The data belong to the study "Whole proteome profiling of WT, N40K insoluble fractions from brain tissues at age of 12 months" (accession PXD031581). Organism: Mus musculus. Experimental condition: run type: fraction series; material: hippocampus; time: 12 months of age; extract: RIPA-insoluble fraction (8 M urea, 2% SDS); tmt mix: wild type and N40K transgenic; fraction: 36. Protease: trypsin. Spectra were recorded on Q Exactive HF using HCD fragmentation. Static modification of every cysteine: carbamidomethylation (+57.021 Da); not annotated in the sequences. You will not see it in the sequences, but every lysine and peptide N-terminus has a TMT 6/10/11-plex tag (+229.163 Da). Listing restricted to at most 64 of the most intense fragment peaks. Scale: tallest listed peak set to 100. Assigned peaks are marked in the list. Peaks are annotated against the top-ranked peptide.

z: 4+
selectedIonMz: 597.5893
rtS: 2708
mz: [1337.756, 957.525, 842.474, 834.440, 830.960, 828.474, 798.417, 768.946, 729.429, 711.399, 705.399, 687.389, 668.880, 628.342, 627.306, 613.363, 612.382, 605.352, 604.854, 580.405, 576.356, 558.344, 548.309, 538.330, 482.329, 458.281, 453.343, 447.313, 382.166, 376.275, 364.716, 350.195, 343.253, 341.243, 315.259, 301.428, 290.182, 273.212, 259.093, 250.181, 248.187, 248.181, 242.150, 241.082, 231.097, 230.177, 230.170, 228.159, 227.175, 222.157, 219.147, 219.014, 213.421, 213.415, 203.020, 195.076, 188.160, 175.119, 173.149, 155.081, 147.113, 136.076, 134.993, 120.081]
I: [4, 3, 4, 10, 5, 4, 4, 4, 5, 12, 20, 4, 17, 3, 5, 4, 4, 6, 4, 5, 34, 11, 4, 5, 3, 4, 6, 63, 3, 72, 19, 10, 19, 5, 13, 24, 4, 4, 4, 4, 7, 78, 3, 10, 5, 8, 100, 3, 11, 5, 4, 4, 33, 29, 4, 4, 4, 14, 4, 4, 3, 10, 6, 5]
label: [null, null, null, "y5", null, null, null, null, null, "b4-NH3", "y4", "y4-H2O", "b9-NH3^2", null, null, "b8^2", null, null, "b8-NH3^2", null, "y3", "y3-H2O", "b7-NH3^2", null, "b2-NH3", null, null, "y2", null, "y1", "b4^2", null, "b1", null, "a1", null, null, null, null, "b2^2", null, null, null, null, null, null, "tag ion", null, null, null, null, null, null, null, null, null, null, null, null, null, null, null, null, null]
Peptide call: LRNDVERLQLSEEEAK (0.99)
Theoretical neutral mass: 2386.3222 Da; Precursor error: +2.5 ppm; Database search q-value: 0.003; Source protein: Unconventional myosin-Va (Myo5a, Q99104); Position in protein: 964-979; Observed mass: 2386.328 Da